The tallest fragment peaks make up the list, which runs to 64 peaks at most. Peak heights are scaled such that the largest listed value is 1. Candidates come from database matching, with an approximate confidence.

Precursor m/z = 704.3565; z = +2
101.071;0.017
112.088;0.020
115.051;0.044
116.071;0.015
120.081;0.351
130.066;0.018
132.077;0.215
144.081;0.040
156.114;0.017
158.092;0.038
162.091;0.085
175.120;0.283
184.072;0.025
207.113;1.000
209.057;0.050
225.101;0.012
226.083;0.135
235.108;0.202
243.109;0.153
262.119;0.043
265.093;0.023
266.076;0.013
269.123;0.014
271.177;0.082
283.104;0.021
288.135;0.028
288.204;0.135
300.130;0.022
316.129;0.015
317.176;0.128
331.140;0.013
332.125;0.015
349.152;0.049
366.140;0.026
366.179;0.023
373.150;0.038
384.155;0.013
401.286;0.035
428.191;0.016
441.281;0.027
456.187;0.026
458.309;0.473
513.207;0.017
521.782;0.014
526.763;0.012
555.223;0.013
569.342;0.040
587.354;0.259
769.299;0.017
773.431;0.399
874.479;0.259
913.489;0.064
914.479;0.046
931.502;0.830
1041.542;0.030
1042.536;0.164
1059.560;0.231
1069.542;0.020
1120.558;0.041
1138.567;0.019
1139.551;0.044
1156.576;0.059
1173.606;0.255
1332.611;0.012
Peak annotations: 101.071 imm. Q, 112.088 imm. R-NH3, 120.081 imm. F, 158.092 y1-NH3, 175.120 y1, 207.113 a2, 235.108 b2, 243.109 int. NQ, 262.119 int. FN, 271.177 y2-NH3, 288.135 int. TW, 288.204 y2, 300.130 int. NQG, 316.129 int. WE, 331.140 b3-H2O, 332.125 b3-NH3, 349.152 b3, 373.150 int. WEG, 401.286 y3, 441.281 y4-NH3, 458.309 y4, 569.342 y5-H2O, 587.354 y5, 773.431 y6, 874.479 y7, 913.489 y8-H2O, 914.479 y8-NH3, 931.502 y8, 1041.542 y9-H2O, 1042.536 y9-NH3, 1059.560 y9, 1156.576 y10-NH3, 1173.606 y10
Peptide matches:
1. SFNQGTWEGIIR (high)
Modifications: none
Molecular formula: C63H94N18O19
Calculated monoisotopic mass: 1406.6943 Da
Mass error: +3.0 ppm
Share of listed intensity explained: 83%
Backbone bonds with an ion: 10 of 11
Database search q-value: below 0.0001

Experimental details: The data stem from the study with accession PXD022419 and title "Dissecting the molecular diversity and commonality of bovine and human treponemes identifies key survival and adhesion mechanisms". Sample conditions: material: cell pellet. Digestion enzyme: trypsin. Acquisition instrument: Q Exactive.